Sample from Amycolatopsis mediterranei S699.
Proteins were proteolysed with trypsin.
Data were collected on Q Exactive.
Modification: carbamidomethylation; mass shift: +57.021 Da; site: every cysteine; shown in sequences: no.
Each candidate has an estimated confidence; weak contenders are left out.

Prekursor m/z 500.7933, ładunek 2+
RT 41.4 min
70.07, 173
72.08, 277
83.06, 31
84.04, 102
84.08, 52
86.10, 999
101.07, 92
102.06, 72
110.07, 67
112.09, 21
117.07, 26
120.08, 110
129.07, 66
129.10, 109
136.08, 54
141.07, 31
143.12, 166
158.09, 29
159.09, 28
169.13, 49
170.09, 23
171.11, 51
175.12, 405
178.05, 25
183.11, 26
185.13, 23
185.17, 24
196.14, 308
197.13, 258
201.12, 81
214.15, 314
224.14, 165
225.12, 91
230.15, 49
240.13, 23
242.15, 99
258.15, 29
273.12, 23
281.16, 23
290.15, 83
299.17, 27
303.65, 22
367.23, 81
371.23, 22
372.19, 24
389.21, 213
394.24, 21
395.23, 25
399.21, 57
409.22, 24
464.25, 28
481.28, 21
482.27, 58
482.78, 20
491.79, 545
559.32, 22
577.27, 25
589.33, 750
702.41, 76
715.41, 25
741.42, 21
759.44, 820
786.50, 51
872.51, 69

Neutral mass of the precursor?
The expression (m/z − 1.00728) × 2 evaluates to 999.572 Da.

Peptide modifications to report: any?
The answer is no.

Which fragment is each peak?
175.12 (y1 +R), 290.15 (y2 +D), 389.21 (y3 +V), 589.33 (y5 +SL), 702.41 (y6 +L), 759.44 (y7 +G), 872.51 (y8 +L), 242.15 (b2 +QL), 299.17 (b3 +G), 158.09 (y1-NH3), 273.12 (y2-NH3), 372.19 (y3-NH3), 741.42 (y7-H2O), 224.14 (b2-H2O), 225.12 (b2-NH3), 281.16 (b3-H2O), 394.24 (b4-H2O), 395.23 (b4-NH3), 481.28 (b5-H2O), 482.27 (b5-NH3), 101.07 (a1), 214.15 (a2), 491.79 (precursor-H2O++), 143.12 (LG-CO internal), 171.11 (LG internal), 183.11 (LS-H2O internal), 201.12 (LS internal), 240.13 (GLS-H2O internal), 258.15 (GLS internal), 371.23 (LGLS internal), 72.08 (Imm-V), 84.04 (Imm-Q-NH3), 86.10 (Imm-L/I), 112.09 (Imm-R-NH3)

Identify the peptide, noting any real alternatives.
QLGLSLVDR
Match probability: 0.99
Alternative assignments: nothing close

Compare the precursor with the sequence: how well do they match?
Using the theoretical m/z of 500.7929, one obtains an error of +0.8 ppm.

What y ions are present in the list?
y1, y2, y3, y5, y6, y7 and y8.

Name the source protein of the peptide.
LysR family transcriptional regulator (RAM_21185, A0A9R0NXZ5), residues 45 to 53.